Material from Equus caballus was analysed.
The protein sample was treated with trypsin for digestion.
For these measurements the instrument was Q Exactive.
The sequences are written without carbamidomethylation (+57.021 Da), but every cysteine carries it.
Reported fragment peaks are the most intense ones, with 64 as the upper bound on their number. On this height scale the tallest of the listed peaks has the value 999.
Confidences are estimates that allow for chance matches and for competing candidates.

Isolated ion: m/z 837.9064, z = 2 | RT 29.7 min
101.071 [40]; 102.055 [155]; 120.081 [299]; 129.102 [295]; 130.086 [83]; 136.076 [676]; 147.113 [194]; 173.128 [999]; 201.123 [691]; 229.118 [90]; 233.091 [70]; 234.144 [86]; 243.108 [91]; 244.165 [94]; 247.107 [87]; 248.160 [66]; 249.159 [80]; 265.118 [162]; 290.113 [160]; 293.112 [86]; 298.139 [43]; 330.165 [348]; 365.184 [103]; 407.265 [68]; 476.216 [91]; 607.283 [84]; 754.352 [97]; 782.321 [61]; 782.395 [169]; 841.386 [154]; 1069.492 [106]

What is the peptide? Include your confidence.
SLEYLDLSFNQMSK, probability 99%

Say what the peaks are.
{"Imm-Q": 101.071, "Imm-E": 102.055, "Imm-F": 120.081, "y1-H2O": 129.102, "y1-NH3": 130.086, "Imm-Y": 136.076, "y1": 147.113, "a2": 173.128, "b2": 201.123, "internal LD": 229.118, "y2": 234.144, "internal NQ": 243.108, "internal EY-CO": 265.118, "internal EY": 293.112, "b3": 330.165, "y3": 365.184, "y4-NH3": 476.216, "y5": 607.283, "y6": 754.352, "y7": 841.386, "y9": 1069.492}

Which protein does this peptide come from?
Lumican (LUM, A0A9L0T021), residues 201 to 214 (shared; other genes: 1).

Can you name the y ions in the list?
y1, y2, y3, y5, y6, y7 and y9.